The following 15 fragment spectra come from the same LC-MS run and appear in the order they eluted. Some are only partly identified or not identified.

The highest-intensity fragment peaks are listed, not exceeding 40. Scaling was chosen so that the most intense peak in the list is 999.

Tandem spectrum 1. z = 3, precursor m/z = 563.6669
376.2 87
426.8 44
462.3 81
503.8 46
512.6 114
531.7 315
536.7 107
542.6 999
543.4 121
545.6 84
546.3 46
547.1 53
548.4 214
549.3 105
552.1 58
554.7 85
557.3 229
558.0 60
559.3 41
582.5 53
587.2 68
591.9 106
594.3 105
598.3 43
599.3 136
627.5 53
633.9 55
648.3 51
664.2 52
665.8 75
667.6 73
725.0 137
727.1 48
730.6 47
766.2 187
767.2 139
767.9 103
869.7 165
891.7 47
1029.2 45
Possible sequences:
1. [TMT6plex]-RQIPQATASMK[TMT6plex] (prob. 0.99)
PTMs: a TMT 6/10/11-plex tag on the N-terminus and a TMT 6/10/11-plex tag on K11 | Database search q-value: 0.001 | Protein's organism: Homo sapiens
Peak annotations: y1 (376.2) | b5 2+ (426.8) | b6 2+ (462.3) | b7-H2O 2+ (503.8) | b7 2+ (512.6) | y8 2+ (531.7) | b8 2+ (548.4) | b9 2+ (591.9) | y3 (594.3) | a3 (599.3) | b3 (627.5) | y5 (766.2)

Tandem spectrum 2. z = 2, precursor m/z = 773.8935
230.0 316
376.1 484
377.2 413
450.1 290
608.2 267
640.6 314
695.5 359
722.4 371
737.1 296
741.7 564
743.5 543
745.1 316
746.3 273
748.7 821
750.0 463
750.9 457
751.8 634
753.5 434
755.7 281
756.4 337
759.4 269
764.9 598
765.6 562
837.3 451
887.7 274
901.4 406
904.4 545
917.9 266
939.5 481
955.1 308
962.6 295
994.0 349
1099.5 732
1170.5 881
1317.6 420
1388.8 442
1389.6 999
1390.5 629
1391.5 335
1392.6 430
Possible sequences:
1. [TMT6plex]-FAC[Carbamidomethyl]STC[Carbamidomethyl]NTK[TMT6plex] (prob. 0.99)
PTMs: a TMT 6/10/11-plex tag on the N-terminus, carbamidomethylation on C3, carbamidomethylation on C6 and a TMT 6/10/11-plex tag on K9 | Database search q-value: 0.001 | Protein's organism: Homo sapiens
Peak annotations: y1 or y4 2+ (376.1) | b3 (608.2) | b4 (695.5) | prec-H2O 2+ (764.9) | y6 (939.5) | y7 (1099.5) | y8 (1170.5)

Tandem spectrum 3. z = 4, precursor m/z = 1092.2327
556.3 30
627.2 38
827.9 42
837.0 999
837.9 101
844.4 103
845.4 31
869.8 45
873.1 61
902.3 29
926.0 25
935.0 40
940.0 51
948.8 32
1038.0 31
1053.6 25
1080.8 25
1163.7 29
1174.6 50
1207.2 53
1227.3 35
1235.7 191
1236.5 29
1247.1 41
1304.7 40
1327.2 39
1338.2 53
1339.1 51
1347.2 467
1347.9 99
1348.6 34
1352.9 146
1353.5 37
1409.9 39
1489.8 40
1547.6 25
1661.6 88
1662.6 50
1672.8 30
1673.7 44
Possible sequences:
1. [TMT6plex]-GVGLAGC[Carbamidomethyl]PSAC[Carbamidomethyl]QC[Carbamidomethyl]NPHGSYGGTC[Carbamidomethyl]DPATGQC[Carbamidomethyl]SC[Carbamidomethyl]RPGVGGLR isolated at M+1 (prob. 0.85)
PTMs: a TMT 6/10/11-plex tag on the N-terminus, carbamidomethylation on C7, carbamidomethylation on C11, carbamidomethylation on C13, carbamidomethylation on C23, carbamidomethylation on C30 and carbamidomethylation on C32 | Protein's organism: Homo sapiens
Peak annotations: b4 (556.3) | b5 (627.2) | y16 2+ (837.0) | b7 (844.4) | b7 M+1 (845.4) | y25 3+ (869.8) | y20 2+ (1053.6) | y22 2+ (1163.7) | y23 2+ (1207.2) | y24 2+ (1235.7) | y38 3+ (1327.2) | b24 2+ (1347.2) | y26 2+ (1352.9) | y28 2+ (1489.8) | b13 (1547.6) | b14 (1661.6) | b14 M+1 (1662.6) | y16 (1672.8)

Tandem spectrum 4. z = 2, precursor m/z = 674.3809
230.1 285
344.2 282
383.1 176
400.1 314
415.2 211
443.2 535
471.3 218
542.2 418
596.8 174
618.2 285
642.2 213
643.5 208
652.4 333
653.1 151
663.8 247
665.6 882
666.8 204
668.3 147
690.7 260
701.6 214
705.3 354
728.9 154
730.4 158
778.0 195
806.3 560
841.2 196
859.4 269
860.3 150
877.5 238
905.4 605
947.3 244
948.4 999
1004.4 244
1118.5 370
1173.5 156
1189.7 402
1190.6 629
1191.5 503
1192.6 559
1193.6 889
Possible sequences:
1. [TMT6plex]-NVVTSFAPQR (prob. 0.99)
PTMs: a TMT 6/10/11-plex tag on the N-terminus | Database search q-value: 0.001 | Protein's organism: Homo sapiens
Peak annotations: b1 (344.2) | y3-NH3 (383.1) | y3 (400.1) | a2 (415.2) | b2 (443.2) | y4 (471.3) | b3 (542.2) | y5 (618.2) | b4 (643.5) | prec-H2O 2+ (665.6) | y6 (705.3) | b5 (730.4) | y7 (806.3) | b6-H2O (859.4) | b6-H2O M+1 (860.3) | b6 (877.5) | y8 (905.4) | b7 (948.4) | y9 (1004.4) | b9 (1173.5)

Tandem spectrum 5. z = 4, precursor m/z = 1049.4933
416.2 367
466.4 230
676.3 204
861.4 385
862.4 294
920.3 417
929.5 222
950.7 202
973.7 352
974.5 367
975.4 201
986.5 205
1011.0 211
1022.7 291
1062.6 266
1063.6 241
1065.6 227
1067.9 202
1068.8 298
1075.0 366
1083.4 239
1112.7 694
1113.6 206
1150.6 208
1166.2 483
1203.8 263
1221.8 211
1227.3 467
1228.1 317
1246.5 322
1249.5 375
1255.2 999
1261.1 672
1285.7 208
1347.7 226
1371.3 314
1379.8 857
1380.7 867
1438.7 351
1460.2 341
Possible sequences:
1. [TMT6plex]-LYGITTALSQ[Deamidated]C[Carbamidomethyl]PQGHNYC[Carbamidomethyl]SVNNGGC[Carbamidomethyl]THLC[Carbamidomethyl]LATPGSR (prob. 0.30)
2. [TMT6plex]-LYGITTALSQC[Carbamidomethyl]PQ[Deamidated]GHNYC[Carbamidomethyl]SVNNGGC[Carbamidomethyl]THLC[Carbamidomethyl]LATPGSR (prob. 0.25)
3. [TMT6plex]-LYGITTALSQC[Carbamidomethyl]PQGHN[Deamidated]YC[Carbamidomethyl]SVNNGGC[Carbamidomethyl]THLC[Carbamidomethyl]LATPGSR (prob. 0.10)
Peak annotations, taking the likeliest candidate: y4 (416.2) | b4 (676.3) | y8 (861.4) | b15 2+ (929.5) | y18 2+ (950.7) | y9 (974.5) | y9 M+1 (975.4) | b16 2+ (986.5) | b8 (1062.6) | b17 2+ (1067.9) | y20 2+ (1112.7) | b11 (1438.7)

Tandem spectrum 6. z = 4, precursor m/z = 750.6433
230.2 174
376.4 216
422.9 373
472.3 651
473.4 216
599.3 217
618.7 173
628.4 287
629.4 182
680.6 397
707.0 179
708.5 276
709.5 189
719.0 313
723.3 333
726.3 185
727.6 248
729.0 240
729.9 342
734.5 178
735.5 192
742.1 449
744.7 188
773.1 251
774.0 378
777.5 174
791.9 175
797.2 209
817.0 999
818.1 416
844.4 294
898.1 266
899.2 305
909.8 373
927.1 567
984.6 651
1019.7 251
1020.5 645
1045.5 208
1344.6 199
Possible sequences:
1. [TMT6plex]-VVTVFSVADGYSENNVFYGHHAK[TMT6plex] isolated at M+1 (prob. 0.50)
2. [TMT6plex]-VVTVFSVADGYSENN[Deamidated]VFYGHHAK[TMT6plex] (prob. 0.15)
3. [TMT6plex]-VVTVFSVADGYSEN[Deamidated]NVFYGHHAK[TMT6plex] (prob. 0.15)
Peak annotations, taking the likeliest candidate: y1 (376.4) | y13 3+ (599.3) | b4 (628.4) | y10 2+ (708.5) | b12-H2O 2+ (719.0) | b12 2+ (727.6) | y18 3+ (742.1) | y11 2+ (773.1) | b6-H2O (844.4) | y13 2+ (898.1) | y16 2+ (1019.7) | b17-H2O 2+ (1020.5)

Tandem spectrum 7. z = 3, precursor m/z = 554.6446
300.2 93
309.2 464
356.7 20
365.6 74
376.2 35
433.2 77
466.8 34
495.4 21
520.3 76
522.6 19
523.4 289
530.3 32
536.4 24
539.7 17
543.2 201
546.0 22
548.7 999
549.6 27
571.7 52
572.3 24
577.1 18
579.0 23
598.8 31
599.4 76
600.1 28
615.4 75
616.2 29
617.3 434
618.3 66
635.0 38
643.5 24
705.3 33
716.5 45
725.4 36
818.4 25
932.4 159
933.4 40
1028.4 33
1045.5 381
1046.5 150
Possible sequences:
1. VLGFC[Carbamidomethyl]QLNLPSGK[TMT6plex] (prob. 0.99)
PTMs: carbamidomethylation on C5 and a TMT 6/10/11-plex tag on K13 | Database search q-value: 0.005 | Protein's organism: Homo sapiens
Peak annotations: y4-H2O 2+ (300.2) | y4 2+ (309.2) | y5 2+ (365.6) | y1 (376.2) | y2 (433.2) | b8 2+ (466.8) | y3 (520.3) | b9 2+ (523.4) | y8 2+ (543.2) | prec-H2O 3+ (548.7) | b10 2+ (571.7) | y4-H2O (599.4) | b11 2+ (615.4) | y4 (617.3) | y4 M+1 (618.3) | b6 (705.3) | y11 2+ (725.4) | b7 (818.4) | b8 (932.4) | b8 M+1 (933.4) | b9-NH3 (1028.4) | b9 (1045.5) | b9 M+1 (1046.5)

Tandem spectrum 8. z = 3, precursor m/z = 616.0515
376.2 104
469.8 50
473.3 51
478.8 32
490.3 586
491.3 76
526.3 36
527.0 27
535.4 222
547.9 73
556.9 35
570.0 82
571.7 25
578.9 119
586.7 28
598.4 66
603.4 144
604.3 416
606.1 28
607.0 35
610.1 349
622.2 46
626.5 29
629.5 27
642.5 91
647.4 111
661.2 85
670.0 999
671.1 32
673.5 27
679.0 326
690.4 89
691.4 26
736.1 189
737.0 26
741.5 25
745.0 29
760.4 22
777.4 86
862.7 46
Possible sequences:
1. [TMT6plex]-KGDVLTLLSSINK[TMT6plex] (prob. 0.55)
2. K[TMT6plex]GDVLTLLSSINK[TMT6plex] (prob. 0.40)
Protein's organism: Homo sapiens
Peak annotations, taking the likeliest candidate: y1 (376.2) | b7 2+ (478.8) | y2 (490.3) | y2 M+1 (491.3) | b8 2+ (535.4) | b9-H2O 2+ (570.0) | b9 2+ (578.9) | y3 (603.4) | prec-H2O 3+ (610.1) | b4 (629.5) | b11-H2O 2+ (670.0) | b11 2+ (679.0) | y4 (690.4) | y4 M+1 (691.4) | b12 2+ or y12-H2O 2+ (736.1) | y12 2+ (745.0) | y5-NH3 (760.4) | y5 (777.4)

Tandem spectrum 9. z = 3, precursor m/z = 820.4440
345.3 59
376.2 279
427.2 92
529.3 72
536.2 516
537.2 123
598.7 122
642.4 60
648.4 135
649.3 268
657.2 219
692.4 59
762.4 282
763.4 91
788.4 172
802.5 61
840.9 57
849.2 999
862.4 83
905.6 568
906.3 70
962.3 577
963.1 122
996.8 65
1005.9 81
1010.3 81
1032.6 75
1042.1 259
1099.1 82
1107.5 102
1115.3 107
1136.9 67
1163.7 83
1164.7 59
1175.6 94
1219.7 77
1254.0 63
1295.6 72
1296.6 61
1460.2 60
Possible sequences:
1. [TMT6plex]-DPSQPQQWVSSQVLLC[Carbamidomethyl]K[TMT6plex] isolated at M+1 (prob. 0.90)
PTMs: a TMT 6/10/11-plex tag on the N-terminus, carbamidomethylation on C16 and a TMT 6/10/11-plex tag on K17 | Protein's organism: Homo sapiens
Peak annotations: b1 (345.3) | y1 (376.2) | b3 (529.3) | y2 (536.2) | y2 M+1 (537.2) | b8 2+ (598.7) | b9 2+ (648.4) | y3 (649.3) | b4 (657.2) | y4 (762.4) | y4 M+1 (763.4) | b13 2+ (849.2) | b14 2+ (905.6) | b15 2+ (962.3) | b16 2+ (1042.1) | y8 (1163.7) | y8 M+1 (1164.7) | b9 (1295.6) | b9 M+1 (1296.6)

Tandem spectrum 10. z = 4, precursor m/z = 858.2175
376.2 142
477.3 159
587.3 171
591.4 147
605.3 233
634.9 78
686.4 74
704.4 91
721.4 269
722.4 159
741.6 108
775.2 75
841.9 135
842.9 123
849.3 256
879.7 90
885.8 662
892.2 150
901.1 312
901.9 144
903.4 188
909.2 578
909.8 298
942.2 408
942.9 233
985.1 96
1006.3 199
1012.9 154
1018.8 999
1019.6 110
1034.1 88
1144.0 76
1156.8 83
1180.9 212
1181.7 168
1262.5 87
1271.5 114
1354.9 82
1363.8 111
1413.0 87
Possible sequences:
1. [TMT6plex]-TSVQFQNFSPTVVHPGDLQ[Deamidated]TQLAVQTK[TMT6plex] (prob. 0.25)
2. [TMT6plex]-TSVQFQNFSPTVVHPGDLQTQ[Deamidated]LAVQTK[TMT6plex] (prob. 0.25)
3. [TMT6plex]-TSVQFQNFSPTVVHPGDLQTQLAVQTK[TMT6plex] isolated at M+1 (prob. 0.15)
Peak annotations, taking the likeliest candidate: y1 (376.2) | y2 (477.3) | y3-H2O (587.3) | b8 2+ (591.4) | y3 (605.3) | b9 2+ (634.9) | y4-H2O (686.4) | y4 (704.4) | y18 3+ (721.4) | b14 2+ (901.1) | b6-NH3 (903.4) | y26 3+ (1034.1) | b21-H2O 2+ (1262.5) | b21 2+ (1271.5) | b23-H2O 2+ (1354.9) | b23 2+ (1363.8)

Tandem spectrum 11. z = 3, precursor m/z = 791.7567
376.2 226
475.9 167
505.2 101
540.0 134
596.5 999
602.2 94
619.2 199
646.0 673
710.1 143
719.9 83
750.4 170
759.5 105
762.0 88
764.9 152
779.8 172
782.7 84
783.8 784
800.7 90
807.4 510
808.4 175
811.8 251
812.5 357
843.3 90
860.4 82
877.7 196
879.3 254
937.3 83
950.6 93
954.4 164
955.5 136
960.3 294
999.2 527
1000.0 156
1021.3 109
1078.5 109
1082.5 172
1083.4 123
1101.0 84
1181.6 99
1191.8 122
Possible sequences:
1. [TMT6plex]-VTQSAYAQIVQ[Deamidated]FGMNEK[TMT6plex] (prob. 0.55)
2. [TMT6plex]-VTQSAYAQIVQFGMNEK[TMT6plex] isolated at M+1 (prob. 0.30)
Protein's organism: Homo sapiens
Peak annotations, taking the likeliest candidate: y1 (376.2) | y2 (505.2) | b8 2+ (540.0) | b9 2+ (596.5) | y3 (619.2) | b10 2+ (646.0) | y4 (750.4) | b12 2+ (783.8) | y5 (807.4) | y5 M+1 (808.4) | b13 2+ (812.5) | b6 (879.3) | b7 (950.6) | y6 (954.4) | b16 2+ (999.2) | b8 (1078.5)

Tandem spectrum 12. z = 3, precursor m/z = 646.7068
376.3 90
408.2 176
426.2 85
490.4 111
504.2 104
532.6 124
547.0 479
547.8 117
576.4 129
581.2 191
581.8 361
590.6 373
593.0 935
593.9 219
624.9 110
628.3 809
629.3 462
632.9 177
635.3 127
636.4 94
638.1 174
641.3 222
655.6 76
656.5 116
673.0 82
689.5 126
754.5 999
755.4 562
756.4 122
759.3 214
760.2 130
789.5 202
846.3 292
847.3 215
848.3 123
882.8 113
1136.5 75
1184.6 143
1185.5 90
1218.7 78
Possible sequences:
1. [TMT6plex]-LVQALPQISMPQEVR (prob. 0.90)
PTMs: a TMT 6/10/11-plex tag on the N-terminus | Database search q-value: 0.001 | Protein's organism: Homo sapiens
Peak annotations: b7 2+ (490.4) | b8 2+ (547.0) | b9 2+ (590.6) | y10 2+ (593.0) | y5 (628.3) | b4 (641.3) | b10 2+ (655.6) | b5 (754.5) | b5 M+1 (755.4) | y6 (759.3) | y6 M+1 (760.2) | y14-H2O 2+ (789.5) | y7 (846.3) | b14 2+ (882.8) | y10 (1184.6) | y10 M+1 (1185.5)

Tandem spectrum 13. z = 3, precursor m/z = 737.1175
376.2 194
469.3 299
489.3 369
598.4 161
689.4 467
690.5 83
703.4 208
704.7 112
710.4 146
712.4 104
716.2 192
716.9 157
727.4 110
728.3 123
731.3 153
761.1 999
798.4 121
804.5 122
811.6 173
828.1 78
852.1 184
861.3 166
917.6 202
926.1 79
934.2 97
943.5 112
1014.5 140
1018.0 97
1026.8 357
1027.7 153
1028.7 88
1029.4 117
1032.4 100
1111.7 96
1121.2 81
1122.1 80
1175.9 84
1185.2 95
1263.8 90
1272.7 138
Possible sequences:
1. [TMT6plex]-LIIRPDSGNPLDTVLK[TMT6plex] (prob. 0.99)
PTMs: a TMT 6/10/11-plex tag on the N-terminus and a TMT 6/10/11-plex tag on K16 | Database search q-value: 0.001 | Protein's organism: Homo sapiens
Peak annotations: y1 (376.2) | b6 2+ (469.3) | y2 (489.3) | b9 2+ (598.4) | y4 (689.4) | y4 M+1 (690.5) | b11 2+ (703.4) | prec-H2O 3+ (731.3) | b12 2+ (761.1) | y5 or b5-H2O (804.5) | b13 2+ (811.6) | b14-H2O 2+ (852.1) | b14 2+ (861.3) | y6 or b15 2+ (917.6) | y15 2+ (934.2) | y7 (1014.5) | y10 (1272.7)

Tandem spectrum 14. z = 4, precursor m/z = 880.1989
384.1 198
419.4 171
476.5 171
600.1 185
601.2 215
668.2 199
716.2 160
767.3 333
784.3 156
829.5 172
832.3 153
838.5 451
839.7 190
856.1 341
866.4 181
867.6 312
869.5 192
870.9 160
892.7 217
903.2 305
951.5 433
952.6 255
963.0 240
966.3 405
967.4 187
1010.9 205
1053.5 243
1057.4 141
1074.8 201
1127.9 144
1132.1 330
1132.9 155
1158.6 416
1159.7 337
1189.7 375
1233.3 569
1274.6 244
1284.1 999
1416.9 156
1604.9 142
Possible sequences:
1. [TMT6plex]-GFSFVAITSDDESQAMQTVGVHSIVQQLHR isolated at M+1 (prob. 0.45)
2. [TMT6plex]-GFSFVAITSDDESQAMQTVGVHSIVQQ[Deamidated]LHR (prob. 0.20)
3. [TMT6plex]-GFSFVAITSDDESQAMQTVGVHSIVQ[Deamidated]QLHR (prob. 0.15)
4. [TMT6plex]-GFSFVAITSDDESQAMQ[Deamidated]TVGVHSIVQQLHR (prob. 0.05)
Protein's organism: Homo sapiens
Peak annotations, taking the likeliest candidate: b4 (668.2) | b5 (767.3) | b6 (838.5) | b6 M+1 (839.7) | y23 3+ (856.1) | b15 2+ (892.7) | b7 (951.5) | b7 M+1 (952.6) | y17 2+ (966.3) | y19 2+ (1074.8) | y20 2+ (1132.1) | y21 2+ (1189.7) | y22 2+ (1233.3) | y23-H2O 2+ (1274.6) | y23 2+ (1284.1)

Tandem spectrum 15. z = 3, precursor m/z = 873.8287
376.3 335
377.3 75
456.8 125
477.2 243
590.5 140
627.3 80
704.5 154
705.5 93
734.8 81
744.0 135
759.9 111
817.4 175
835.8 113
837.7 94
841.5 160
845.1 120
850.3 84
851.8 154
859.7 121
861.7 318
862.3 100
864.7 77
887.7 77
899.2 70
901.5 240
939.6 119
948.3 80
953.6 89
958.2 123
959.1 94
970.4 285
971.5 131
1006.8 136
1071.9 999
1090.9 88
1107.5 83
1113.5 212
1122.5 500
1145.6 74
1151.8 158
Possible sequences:
1. [TMT6plex]-SGLNQGAISTLQSSDILNLTK[TMT6plex] isolated at M+1 (prob. 0.80)
Peak annotations: y1 (376.3) | y1 M+1 (377.3) | y2 (477.2) | y3 (590.5) | b11-H2O 2+ (627.3) | y4 (704.5) | b13-H2O 2+ (734.8) | b13 2+ (744.0) | y5 (817.4) | b15 2+ (845.1) | b16 2+ (901.5) | b17 2+ (958.2) | b8 (970.4) | b8 M+1 (971.5) | b19 2+ (1071.9) | b20 2+ (1122.5) | y20 2+ (1151.8)

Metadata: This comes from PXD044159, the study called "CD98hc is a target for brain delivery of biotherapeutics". Organism(s): Homo sapiens. enzyme=trypsin. Instrument: Orbitrap Fusion, CID. Expect fragment mass errors of up to 0.5 m/z.